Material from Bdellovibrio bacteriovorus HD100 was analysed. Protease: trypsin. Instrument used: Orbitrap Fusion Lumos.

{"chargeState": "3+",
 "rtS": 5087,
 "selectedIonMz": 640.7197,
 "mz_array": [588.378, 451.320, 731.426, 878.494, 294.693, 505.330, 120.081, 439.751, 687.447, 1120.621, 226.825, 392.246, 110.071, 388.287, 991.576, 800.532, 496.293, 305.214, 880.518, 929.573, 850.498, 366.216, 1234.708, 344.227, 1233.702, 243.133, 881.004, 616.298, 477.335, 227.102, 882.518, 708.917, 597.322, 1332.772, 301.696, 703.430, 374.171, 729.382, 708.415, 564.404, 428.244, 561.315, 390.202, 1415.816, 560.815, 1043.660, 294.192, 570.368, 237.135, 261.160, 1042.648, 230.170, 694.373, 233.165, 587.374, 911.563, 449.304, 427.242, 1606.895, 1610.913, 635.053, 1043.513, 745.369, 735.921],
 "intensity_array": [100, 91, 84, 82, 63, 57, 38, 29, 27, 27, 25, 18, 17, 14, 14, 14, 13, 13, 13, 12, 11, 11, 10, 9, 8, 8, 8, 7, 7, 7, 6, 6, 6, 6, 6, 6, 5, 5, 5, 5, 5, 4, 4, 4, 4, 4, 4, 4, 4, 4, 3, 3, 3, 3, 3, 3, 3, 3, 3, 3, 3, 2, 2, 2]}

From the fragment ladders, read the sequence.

With a charge of 3+, the precursor at m/z 640.7197 amounts to 1919.137 Da as a neutral molecule.

Series: y; read from: C-terminus; start: water plus a proton (19.018):
y1 451.320: +432.302 = K(+304.21)
y2 588.378: +137.058 = H
y3 687.447: +99.069 = V
y4 800.532: +113.085 = L/I
y5 929.573: +129.041 = E
y6 1042.648: +113.075 = L/I
y? 1415.816: +373.168 = residues left unassigned
Delta (MH+ - last y): 504.33 = a gap, perhaps L/I + S, or T + V, after taking off the terminal +304.21

Start at 1.007 (a proton) and follow the b series from the N-terminus:
b1 392.246: +391.239 = S with the terminal +304.21
b2 505.330: +113.084 = L/I
b4 731.426: +226.096 = a gap, perhaps E + P
b5 878.494: +147.068 = F
b6 991.576: +113.082 = L/I
b7 1120.621: +129.045 = E
b8 1233.702: +113.081 = L/I
b9 1332.772: +99.070 = V
Last b ion to MH+ minus water: 569.36 = a gap, perhaps H + K(+304.21)

Combined: [+304.2071]-SL<226.096>FLELVHK[+304.2071]. These steps give only the mass of each gap. Each L may be isoleucine.

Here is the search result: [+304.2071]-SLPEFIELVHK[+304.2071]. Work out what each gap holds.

- PE: calculated 226.095, observed 226.096
The whole peptide comes to 1919.138 Da, against 1919.137 measured.

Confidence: 99%
Matched peaks: 451.320 -> y1 +K[+304.2071] | 588.378 -> y2 +H | 294.693 -> y2(2+) | 687.447 -> y3 +V | 344.227 -> y3(2+) | 800.532 -> y4 +L | 929.573 -> y5 +E | 1042.648 -> y6 +I | 1415.816 -> y9 +PEF | 708.415 -> y9(2+) | 392.246 -> b1 +[+304.2071]-S | 505.330 -> b2 +L | 731.426 -> b4 +PE | 878.494 -> b5 +F | 991.576 -> b6 +I | 1120.621 -> b7 +E | 1233.702 -> b8 +L | 1332.772 -> b9 +V | 570.368 -> y2-H2O | 911.563 -> y5-H2O | 477.335 -> a2 | 703.430 -> a4 | 850.498 -> a5 | 227.102 -> int(PE) | 233.165 -> int(FI-CO) | 237.135 -> int(VH) | 243.133 -> int(IE) | 261.160 -> int(FI) | 374.171 -> int(PEF) | 390.202 -> int(EFI) | 616.298 -> int(PEFIE) | 729.382 -> int(PEFIEL) | 110.071 -> Imm-H | 120.081 -> Imm-F | 305.214 -> intact tag | 708.917 -> y9(2+) iso1 | 1043.660 -> y6 iso1 | 1234.708 -> b8 iso1